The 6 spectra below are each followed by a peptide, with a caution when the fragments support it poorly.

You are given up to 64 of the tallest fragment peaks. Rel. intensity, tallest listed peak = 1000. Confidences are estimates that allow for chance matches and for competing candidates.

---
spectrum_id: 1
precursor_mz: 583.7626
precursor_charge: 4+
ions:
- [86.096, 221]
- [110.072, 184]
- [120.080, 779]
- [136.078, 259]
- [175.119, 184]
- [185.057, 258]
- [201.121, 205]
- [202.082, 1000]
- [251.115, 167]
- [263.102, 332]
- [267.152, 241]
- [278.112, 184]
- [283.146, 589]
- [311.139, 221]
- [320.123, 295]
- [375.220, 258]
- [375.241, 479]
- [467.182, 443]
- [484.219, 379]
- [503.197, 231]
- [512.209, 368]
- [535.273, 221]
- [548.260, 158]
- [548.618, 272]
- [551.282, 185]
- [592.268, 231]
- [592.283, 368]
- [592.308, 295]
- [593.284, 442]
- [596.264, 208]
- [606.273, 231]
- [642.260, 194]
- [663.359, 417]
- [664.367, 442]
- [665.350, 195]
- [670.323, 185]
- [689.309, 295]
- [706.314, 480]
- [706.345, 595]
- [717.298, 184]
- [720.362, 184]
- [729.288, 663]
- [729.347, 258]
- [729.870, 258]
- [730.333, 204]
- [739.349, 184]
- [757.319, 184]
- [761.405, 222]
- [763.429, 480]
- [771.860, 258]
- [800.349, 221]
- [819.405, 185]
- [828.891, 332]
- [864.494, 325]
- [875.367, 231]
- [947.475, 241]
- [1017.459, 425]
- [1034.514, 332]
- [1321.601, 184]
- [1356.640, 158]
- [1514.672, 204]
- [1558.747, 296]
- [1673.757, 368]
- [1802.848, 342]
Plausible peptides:
1. SNYFFDTTQGHSQINGC(+57.02)TVR	0.90
Chemical formula: C99H146N30O34S; From protein: Tryptophanase (tnaA, Q8XB34); Termini: one end was not made by the enzyme
Marked peaks:
Imm-L/I	86.096
Imm-H	110.072
Imm-F	120.080
Imm-Y	136.078
y1	175.119
b2-NH3	185.057
internal-TV	201.121
b2	202.082
internal-FD	263.102
internal-NY	278.112
internal-YF-CO	283.146
internal-YF	311.139
y3	375.241
a4	484.219
b4	512.209
y4	535.273
y5	592.283
y11-NH3^2	606.273
b5-NH3	642.260
y12-NH3^2	670.323
y6-NH3	689.309
y13^2	729.347
b13^2	757.319
y7	819.405
b7	875.367
y8	947.475
y9-NH3	1017.459
y9	1034.514
y12	1356.640
y14	1558.747
y15	1673.757
y16-H2O	1802.848

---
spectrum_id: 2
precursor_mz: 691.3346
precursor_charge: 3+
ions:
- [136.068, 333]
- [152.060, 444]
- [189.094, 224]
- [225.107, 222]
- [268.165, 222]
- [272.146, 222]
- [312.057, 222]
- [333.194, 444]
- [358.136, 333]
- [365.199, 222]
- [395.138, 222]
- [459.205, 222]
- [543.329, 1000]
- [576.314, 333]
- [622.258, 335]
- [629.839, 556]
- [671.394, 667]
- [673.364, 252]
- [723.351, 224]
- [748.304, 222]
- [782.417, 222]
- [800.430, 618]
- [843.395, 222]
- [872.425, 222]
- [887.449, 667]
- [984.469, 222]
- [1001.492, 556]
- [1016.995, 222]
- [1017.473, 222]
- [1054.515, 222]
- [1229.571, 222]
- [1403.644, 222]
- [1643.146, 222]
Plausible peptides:
1. DGNAC(+57.02)VLLNNNSEQPIGTR	0.90
Chemical formula: C83H138N28O32S; From protein: Large ribosomal subunit protein uL14 (rplN, P0ADY5); Termini: one end was not made by the enzyme
Marked peaks:
internal-PIG	268.165
y3	333.194
b4	358.136
y5	543.329
y6	671.394
y7-H2O	782.417
y7	800.430
b8	843.395
y8	887.449
y9-NH3	984.469
y9	1001.492
y11	1229.571

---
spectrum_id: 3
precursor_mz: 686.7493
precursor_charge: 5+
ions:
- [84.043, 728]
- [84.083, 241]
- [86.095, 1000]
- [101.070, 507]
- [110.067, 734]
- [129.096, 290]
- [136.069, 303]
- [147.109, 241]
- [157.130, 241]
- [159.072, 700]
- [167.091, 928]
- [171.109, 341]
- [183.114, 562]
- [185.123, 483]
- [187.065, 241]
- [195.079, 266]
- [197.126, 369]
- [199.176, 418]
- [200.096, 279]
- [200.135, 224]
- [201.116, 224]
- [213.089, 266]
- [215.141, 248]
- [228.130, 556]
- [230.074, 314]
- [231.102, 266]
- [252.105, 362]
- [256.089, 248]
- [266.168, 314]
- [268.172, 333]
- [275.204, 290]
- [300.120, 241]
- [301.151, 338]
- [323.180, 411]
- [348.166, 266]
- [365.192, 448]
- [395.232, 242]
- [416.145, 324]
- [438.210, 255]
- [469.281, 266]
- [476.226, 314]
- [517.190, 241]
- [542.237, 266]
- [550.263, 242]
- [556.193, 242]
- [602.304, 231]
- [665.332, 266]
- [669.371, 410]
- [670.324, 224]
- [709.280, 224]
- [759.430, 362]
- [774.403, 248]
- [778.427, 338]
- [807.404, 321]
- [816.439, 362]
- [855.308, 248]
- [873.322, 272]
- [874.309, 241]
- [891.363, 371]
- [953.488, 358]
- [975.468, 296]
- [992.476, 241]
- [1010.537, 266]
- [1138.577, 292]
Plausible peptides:
1. DANDTGSTEVQVALLTAQINHLQGHFAEH(+57.02)KK	0.35
Marked peaks:
Imm-L/I	86.095
Imm-Q	101.070
y2	275.204
b4	416.145
y3	469.281
b5	517.190
b6-H2O	556.193
y5	669.371
y6	816.439
b9-H2O	873.322
b9-NH3	874.309
y7	953.488
y9	1138.577

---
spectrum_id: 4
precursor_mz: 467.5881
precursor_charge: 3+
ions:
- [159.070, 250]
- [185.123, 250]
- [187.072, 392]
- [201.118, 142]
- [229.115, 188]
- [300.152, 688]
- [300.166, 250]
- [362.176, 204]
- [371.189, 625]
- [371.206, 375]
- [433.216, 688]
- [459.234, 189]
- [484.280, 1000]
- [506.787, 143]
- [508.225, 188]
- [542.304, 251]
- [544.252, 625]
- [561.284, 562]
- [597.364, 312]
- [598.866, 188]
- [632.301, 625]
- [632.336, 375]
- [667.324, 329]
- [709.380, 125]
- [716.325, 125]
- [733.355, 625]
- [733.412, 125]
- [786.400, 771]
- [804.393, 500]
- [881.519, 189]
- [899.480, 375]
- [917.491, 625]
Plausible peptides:
1. ADIAIIATAQN(+0.98)GNK	0.80
2. ADIAIIATAQ(+0.98)NGNK	0.10
3. ADIAIIATAQNGN(+0.98)K	0.05
From protein: Uncharacterized lipoprotein YajG (yajG, P0ADA5)
Marked peaks (top candidate):
b2	187.072
b3	300.152
y3-H2O	300.166
b4	371.189
y9^2	459.234
b5	484.280
y11-H2O^2	542.304
b6	597.364
y6	632.301
y7-NH3	716.325
y7	733.355
y8	804.393

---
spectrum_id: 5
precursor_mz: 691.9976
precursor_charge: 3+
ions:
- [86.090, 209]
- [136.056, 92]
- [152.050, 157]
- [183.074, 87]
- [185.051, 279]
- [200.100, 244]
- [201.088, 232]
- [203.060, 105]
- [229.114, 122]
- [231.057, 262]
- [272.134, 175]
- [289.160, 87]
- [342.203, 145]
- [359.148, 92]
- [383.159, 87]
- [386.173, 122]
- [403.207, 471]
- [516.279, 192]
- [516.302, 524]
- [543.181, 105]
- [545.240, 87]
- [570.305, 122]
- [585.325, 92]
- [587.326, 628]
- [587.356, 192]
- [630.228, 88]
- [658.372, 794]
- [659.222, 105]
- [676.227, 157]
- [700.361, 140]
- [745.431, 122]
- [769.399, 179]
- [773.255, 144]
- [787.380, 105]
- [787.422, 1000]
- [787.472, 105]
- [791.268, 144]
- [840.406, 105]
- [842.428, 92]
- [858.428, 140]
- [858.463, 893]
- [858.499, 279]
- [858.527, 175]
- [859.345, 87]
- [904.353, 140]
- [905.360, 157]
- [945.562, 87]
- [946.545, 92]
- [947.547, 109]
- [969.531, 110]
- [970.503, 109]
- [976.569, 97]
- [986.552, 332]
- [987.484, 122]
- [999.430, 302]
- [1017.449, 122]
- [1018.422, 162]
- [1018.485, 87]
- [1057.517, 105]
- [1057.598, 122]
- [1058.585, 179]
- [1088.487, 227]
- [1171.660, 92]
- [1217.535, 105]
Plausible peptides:
1. DDSNGWDLLAQ(+0.98)AEAALNNR	0.70
2. DDSN(+0.98)GWDLLAQAEAALNNR	0.25
From protein: Beta-barrel assembly-enhancing protease (bepA, Q8XAD2)
Marked peaks (top candidate):
b2	231.057
y2-NH3	272.134
y2	289.160
internal-DLL	342.203
y3-NH3	386.173
y3	403.207
y4	516.279
y5-NH3	570.305
y5	587.326
y6	658.372
y13^2	700.361
y7-H2O	769.399
y8	858.428
y9	987.484

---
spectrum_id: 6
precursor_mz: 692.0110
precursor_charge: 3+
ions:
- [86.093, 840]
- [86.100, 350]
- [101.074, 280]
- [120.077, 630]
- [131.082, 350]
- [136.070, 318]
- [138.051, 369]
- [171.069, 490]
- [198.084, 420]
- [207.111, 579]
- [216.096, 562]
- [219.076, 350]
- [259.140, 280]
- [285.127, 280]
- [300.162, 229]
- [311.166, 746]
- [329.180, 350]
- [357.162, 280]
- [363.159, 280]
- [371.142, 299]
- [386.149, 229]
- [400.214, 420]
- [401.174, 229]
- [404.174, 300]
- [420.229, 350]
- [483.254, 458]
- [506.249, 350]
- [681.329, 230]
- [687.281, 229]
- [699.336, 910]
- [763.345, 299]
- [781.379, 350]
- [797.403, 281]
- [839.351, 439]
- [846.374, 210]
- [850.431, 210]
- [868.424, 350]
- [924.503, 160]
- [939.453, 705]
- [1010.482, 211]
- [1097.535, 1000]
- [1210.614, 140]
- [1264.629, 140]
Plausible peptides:
1. (+57.02)-ASLATESFISAASFQETTR	0.75
Marked peaks:
Imm-F	120.077
b2-H2O	198.084
b2	216.096
y2-NH3	259.140
b3-H2O	311.166
b3	329.180
b4	400.214
b5-H2O	483.254
y4	506.249
b7-H2O	699.336
y6	781.379
y7	868.424
y8	939.453
y9	1010.482
y10	1097.535
y11	1210.614

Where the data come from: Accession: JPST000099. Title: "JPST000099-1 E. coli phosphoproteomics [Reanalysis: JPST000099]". The biological material was derived from Escherichia coli. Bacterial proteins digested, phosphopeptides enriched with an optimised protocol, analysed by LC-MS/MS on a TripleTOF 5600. The sample was digested using trypsin. The mass spectrometer was TripleTOF 5600.